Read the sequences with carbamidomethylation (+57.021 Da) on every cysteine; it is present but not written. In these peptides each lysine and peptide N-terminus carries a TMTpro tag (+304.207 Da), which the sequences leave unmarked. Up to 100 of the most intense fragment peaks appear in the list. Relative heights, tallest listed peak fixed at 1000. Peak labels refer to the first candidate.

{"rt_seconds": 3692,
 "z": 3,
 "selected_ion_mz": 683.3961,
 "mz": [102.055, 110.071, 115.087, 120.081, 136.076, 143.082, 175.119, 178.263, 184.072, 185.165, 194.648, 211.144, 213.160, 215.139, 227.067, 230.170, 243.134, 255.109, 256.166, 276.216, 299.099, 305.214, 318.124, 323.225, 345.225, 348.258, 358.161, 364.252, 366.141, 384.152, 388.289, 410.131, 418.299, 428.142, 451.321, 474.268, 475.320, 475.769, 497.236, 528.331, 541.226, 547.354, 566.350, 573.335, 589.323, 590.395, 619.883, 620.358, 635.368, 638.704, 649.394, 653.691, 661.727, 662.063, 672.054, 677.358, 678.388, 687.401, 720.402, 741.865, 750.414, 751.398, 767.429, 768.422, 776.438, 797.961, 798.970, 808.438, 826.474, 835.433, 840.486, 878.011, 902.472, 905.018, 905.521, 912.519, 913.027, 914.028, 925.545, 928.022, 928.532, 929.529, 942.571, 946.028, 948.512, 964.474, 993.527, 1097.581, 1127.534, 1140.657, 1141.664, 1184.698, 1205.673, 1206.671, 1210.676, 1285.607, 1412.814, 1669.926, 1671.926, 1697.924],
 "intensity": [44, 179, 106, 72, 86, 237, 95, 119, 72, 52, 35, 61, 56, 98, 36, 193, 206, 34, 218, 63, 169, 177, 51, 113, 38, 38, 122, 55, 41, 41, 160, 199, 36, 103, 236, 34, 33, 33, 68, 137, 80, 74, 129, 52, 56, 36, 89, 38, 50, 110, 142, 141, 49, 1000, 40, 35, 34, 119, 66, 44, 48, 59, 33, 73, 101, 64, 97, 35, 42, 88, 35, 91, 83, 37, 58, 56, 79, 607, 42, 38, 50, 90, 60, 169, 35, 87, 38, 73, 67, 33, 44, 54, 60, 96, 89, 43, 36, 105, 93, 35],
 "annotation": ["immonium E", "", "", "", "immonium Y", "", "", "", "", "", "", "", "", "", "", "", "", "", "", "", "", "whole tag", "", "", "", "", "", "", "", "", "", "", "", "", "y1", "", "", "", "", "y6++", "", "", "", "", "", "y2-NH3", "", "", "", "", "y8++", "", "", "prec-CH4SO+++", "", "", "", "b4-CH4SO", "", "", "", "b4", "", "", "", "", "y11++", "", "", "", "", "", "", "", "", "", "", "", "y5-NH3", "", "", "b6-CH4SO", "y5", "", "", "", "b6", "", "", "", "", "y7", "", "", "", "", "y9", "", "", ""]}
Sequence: M[+15.9949]ALDIEIATYRK
Conf.: 90%
Competing matches: none
Elemental formula: C79[13C]14H156N18[15N]4O26S; Monoisotopic mass: 2047.1633 Da; Precursor error: +1.5 ppm; Matched intensity: 26%; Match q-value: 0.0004; Neutral mass: 2047.166 Da; Stretches of unproven order: A2-L3, A8-R11

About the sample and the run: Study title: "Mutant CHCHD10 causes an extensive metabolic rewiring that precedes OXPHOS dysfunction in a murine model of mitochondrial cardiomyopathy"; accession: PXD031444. Sample from Mus musculus. Experimental condition: material: heart. Digestion of the proteins employed trypsin. Acquired on Orbitrap Fusion Lumos with HCD.